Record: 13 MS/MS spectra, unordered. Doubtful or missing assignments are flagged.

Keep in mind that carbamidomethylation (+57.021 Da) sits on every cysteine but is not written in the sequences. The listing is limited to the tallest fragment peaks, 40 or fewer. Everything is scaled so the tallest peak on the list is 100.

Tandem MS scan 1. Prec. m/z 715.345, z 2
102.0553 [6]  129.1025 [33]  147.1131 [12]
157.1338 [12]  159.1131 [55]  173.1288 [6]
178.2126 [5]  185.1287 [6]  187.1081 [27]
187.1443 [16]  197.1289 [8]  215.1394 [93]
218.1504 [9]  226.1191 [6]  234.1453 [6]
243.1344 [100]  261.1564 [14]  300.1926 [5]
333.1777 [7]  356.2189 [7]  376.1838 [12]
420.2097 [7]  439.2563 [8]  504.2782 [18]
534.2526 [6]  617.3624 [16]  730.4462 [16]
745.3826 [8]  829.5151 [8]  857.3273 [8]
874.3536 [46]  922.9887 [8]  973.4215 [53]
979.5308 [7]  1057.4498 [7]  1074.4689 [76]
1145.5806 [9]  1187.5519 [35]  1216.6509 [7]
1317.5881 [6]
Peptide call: no peptide assigned

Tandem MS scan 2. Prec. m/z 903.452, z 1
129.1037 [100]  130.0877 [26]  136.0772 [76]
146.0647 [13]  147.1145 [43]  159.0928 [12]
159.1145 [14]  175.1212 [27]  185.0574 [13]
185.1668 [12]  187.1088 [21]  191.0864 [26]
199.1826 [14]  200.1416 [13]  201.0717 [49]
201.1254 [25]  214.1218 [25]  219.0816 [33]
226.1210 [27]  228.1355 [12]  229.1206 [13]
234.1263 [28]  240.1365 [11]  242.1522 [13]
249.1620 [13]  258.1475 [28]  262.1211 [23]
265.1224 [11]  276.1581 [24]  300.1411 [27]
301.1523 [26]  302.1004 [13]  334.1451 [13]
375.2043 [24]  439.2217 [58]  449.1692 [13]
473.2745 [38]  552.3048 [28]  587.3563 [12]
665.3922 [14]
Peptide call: no peptide assigned

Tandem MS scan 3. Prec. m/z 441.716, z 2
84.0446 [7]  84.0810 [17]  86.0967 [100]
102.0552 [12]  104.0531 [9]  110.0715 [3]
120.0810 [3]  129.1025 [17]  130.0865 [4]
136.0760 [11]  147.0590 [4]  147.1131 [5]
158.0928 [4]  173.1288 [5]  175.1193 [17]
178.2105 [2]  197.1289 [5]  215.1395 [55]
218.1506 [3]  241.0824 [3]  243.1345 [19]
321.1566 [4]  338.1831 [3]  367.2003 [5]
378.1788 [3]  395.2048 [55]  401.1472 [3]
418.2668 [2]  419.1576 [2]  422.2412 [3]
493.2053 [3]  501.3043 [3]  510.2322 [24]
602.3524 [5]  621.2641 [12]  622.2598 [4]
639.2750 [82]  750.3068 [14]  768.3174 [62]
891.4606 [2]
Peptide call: TIT(+79.97)KN(+0.98)PK 0.65; T(+79.97)ITKN(+0.98)PK 0.35
Fragment ions, assuming the first:
m/z 84.0810: immonium K-NH3
m/z 86.0967: immonium L/I
m/z 129.1025: y1-H2O
m/z 130.0865: y1-NH3
m/z 147.1131: y1
m/z 197.1289: b2-H2O
m/z 215.1395: b2
m/z 621.2641: b5-H2O
m/z 622.2598: b5-NH3
m/z 639.2750: b5

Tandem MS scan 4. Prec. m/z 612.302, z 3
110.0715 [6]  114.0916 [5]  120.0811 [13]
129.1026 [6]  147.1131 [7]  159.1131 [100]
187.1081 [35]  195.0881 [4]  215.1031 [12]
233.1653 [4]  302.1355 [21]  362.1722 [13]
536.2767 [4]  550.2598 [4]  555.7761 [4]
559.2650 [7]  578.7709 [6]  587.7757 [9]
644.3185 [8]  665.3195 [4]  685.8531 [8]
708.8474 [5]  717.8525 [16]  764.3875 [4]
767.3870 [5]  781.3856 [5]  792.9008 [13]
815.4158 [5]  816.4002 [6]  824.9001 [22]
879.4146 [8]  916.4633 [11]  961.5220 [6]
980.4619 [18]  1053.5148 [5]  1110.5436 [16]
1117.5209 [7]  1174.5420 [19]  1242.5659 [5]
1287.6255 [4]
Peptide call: unknown

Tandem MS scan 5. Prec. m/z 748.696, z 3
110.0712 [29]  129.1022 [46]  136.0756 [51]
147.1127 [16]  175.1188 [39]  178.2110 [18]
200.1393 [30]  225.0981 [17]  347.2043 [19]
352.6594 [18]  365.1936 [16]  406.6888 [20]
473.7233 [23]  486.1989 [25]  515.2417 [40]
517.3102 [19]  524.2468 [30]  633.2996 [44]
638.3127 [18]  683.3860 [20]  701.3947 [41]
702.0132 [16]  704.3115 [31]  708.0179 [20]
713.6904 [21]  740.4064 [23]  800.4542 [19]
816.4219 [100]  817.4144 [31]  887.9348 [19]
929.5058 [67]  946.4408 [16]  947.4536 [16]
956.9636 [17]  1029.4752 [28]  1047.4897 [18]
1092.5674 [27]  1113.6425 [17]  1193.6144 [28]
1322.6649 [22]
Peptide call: unassigned

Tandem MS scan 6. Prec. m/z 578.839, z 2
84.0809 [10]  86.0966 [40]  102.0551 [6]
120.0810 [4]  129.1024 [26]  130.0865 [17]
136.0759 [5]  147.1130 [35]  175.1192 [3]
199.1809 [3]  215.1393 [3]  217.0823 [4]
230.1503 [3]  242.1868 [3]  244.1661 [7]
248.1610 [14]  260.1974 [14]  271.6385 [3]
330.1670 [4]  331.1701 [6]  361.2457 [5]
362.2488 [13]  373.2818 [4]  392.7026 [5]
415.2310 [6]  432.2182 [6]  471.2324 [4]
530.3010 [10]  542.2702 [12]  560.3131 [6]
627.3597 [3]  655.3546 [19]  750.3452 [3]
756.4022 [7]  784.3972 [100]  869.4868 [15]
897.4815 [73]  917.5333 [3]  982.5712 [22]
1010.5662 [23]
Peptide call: LKIFT(+79.97)LTLK 0.95
Fragment ions:
m/z 84.0809: immonium K-NH3
m/z 86.0966: immonium L/I
m/z 120.0810: immonium F
m/z 129.1024: y1-H2O
m/z 130.0865: y1-NH3
m/z 147.1130: y1
m/z 215.1393: LT internal
m/z 242.1868: b2
m/z 260.1974: y2
m/z 361.2457: y3
m/z 392.7026: y6-H2O^2
m/z 784.3972: y6-H2O
m/z 869.4868: a7
m/z 897.4815: b7
m/z 982.5712: a8
m/z 1010.5662: b8

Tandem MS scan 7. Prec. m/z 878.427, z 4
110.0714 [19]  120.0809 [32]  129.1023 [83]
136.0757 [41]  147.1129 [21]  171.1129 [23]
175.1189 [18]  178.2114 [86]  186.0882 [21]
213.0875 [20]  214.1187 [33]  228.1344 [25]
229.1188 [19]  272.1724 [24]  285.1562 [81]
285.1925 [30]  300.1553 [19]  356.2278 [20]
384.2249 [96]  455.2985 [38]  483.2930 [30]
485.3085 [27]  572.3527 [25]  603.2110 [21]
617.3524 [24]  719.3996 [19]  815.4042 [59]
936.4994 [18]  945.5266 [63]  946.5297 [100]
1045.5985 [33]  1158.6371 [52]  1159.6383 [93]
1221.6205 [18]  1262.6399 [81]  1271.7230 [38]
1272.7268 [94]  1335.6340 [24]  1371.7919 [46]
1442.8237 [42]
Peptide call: not identified

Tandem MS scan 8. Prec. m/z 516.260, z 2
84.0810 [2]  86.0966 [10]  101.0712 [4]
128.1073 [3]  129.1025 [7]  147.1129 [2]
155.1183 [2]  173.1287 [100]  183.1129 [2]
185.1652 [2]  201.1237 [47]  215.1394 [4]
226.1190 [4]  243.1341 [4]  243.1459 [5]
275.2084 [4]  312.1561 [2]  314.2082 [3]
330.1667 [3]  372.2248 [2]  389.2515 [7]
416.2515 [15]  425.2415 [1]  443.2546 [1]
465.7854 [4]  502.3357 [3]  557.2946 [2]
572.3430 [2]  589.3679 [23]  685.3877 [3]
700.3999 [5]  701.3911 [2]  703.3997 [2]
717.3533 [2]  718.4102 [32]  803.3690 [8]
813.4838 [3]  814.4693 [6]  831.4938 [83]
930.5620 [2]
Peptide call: no reliable match

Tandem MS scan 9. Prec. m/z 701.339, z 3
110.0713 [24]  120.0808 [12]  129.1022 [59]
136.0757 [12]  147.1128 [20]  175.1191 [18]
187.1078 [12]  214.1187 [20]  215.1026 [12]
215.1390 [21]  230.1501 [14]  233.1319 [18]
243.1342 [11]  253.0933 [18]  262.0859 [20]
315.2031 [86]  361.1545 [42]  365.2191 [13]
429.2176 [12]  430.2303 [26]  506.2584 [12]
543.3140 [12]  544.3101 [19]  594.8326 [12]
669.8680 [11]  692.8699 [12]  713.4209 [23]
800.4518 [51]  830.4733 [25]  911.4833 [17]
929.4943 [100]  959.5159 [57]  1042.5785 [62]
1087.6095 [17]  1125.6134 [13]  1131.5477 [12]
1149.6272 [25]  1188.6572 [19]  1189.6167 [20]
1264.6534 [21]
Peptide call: unassigned

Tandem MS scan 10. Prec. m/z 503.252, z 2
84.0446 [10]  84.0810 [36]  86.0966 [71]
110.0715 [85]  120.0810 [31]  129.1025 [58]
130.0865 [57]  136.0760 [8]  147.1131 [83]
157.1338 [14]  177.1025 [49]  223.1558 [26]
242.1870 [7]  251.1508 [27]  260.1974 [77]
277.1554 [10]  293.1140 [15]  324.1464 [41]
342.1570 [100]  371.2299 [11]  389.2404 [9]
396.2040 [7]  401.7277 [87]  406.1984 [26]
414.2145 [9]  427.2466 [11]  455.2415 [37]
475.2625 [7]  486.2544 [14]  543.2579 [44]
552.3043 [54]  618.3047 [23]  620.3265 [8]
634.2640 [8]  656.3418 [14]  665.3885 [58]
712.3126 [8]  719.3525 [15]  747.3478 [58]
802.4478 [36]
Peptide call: no peptide assigned

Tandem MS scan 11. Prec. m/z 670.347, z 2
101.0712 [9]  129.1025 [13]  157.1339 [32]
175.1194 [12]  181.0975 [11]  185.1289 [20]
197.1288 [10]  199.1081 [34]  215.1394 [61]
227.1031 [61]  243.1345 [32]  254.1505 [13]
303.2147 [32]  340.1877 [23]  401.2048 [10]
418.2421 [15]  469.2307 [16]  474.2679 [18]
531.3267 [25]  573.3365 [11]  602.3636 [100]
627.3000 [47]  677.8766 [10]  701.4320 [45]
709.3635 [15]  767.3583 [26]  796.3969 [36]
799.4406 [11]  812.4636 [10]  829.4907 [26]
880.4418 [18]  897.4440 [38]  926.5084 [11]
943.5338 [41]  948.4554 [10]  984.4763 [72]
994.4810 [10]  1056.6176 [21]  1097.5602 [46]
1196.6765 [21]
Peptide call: (+42.01)-S(+79.97)ALNQVAIDRK with an M+3 precursor 0.99
Fragment ions:
m/z 101.0712: immonium Q
m/z 129.1025: y1-H2O
m/z 303.2147: y2
m/z 418.2421: y3
m/z 531.3267: y4
m/z 602.3636: y5
m/z 701.4320: y6
m/z 812.4636: y7-NH3
m/z 829.4907: y7
m/z 926.5084: y8-NH3
m/z 943.5338: y8
m/z 1056.6176: y9

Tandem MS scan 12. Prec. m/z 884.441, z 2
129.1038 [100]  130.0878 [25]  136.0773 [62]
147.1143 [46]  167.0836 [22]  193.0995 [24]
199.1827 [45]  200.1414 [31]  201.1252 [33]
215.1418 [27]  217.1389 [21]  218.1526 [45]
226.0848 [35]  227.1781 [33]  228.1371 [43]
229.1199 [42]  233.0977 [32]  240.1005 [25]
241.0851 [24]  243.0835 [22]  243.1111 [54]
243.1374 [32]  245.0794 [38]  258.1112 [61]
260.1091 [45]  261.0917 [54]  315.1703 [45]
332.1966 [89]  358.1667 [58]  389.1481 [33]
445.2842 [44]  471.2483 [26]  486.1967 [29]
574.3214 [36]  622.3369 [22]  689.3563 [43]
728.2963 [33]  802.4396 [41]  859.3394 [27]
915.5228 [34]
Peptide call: LDTKIDS(+79.97)VKNELNAK 0.55; LDT(+79.97)KIDSVKNELNAK 0.40
Fragment ions, assuming the first:
m/z 129.1038: y1-H2O
m/z 130.0878: y1-NH3
m/z 147.1143: y1
m/z 200.1414: y2-H2O
m/z 201.1252: a2
m/z 218.1526: y2
m/z 229.1199: b2
m/z 315.1703: y3-NH3
m/z 332.1966: y3
m/z 445.2842: y4
m/z 574.3214: y5
m/z 915.5228: y8

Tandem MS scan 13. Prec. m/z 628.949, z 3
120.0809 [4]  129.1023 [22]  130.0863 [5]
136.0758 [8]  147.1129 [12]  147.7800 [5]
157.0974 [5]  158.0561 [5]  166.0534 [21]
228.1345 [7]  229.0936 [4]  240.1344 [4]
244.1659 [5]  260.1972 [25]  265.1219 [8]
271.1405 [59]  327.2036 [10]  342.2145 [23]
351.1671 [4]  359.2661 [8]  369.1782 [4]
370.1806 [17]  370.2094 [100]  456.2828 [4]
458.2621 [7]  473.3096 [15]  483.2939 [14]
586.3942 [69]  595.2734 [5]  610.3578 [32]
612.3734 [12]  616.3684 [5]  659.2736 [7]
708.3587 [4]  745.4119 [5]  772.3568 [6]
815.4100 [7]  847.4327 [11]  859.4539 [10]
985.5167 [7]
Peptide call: not identified

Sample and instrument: The material is from Borreliella burgdorferi. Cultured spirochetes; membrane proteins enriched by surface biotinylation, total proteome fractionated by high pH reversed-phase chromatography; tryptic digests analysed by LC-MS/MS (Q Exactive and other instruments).